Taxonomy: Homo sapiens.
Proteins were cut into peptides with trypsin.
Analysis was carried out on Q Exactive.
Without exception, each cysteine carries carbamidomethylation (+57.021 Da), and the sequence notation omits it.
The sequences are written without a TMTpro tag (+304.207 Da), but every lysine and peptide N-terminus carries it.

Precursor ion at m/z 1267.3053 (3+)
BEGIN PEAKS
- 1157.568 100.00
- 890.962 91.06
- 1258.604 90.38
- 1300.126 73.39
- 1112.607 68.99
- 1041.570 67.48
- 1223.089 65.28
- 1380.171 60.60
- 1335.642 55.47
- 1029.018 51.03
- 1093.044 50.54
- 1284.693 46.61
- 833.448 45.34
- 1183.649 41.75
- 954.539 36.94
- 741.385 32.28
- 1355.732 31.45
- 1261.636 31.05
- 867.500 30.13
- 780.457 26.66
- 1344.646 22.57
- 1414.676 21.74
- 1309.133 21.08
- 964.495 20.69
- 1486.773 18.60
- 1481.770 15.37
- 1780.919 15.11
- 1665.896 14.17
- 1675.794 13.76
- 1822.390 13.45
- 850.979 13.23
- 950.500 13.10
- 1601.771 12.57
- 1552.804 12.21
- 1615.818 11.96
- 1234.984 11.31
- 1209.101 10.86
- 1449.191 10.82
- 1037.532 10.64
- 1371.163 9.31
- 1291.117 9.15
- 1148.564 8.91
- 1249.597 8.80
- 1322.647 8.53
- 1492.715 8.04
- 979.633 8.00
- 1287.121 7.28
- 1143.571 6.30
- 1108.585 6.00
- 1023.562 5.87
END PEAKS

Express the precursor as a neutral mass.
Taking the proton mass 1.00728 off the m/z and then multiplying by 3 gives 3798.894 Da.

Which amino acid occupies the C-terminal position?
Residue: lysine (K).

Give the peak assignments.
867.500 -> y5; 954.539 -> y6 +S; 1041.570 -> y7 +S; 1112.607 -> y8 +A; 1183.649 -> y9 +A; 1284.693 -> y10 +T; 1355.732 -> y11 +A; 1486.773 -> y12 +M; 1615.818 -> y13 +E; 979.633 -> b3 +EKL; 1481.770 -> b6 +CY[Phospho]V; 741.385 -> b6++; 1552.804 -> b7 +A; 1665.896 -> b8 +L; 833.448 -> b8++; 1780.919 -> b9 +D; 890.962 -> b9++; 964.495 -> b10++ +F; 1029.018 -> b11++ +E; 1093.044 -> b12++ +Q; 1157.568 -> b13++ +E; 1223.089 -> b14++ +M; 1258.604 -> b15++ +A; 1309.133 -> b16++ +T; 1344.646 -> b17++ +A; 1380.171 -> b18++ +A; 1023.562 -> y7-H2O; 1148.564 -> b13-H2O++; 1249.597 -> b15-H2O++; 1300.126 -> b16-H2O++; 1335.642 -> b17-H2O++; 1371.163 -> b18-H2O++; 1414.676 -> b19-H2O++; 1601.771 -> b23-H2O++; 1261.636 -> precursor-NH3+++

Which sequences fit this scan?
EKLCY[Phospho]VALDFEQEMATAASSSSLEK
Confidence in the match: very strong

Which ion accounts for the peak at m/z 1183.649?
mz=1183.649; ion=y9; description=the last 9 residues (AASSSSLEK), charge 1+

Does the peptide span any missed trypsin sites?
Total missed: 1 (after K2).

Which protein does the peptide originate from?
Actin, cytoplasmic 2 (ACTG1, P63261), residues 214 to 238 (shared; other genes: 2).

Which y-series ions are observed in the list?
y5, y6, y7, y8, y9, y10, y11, y12 and y13.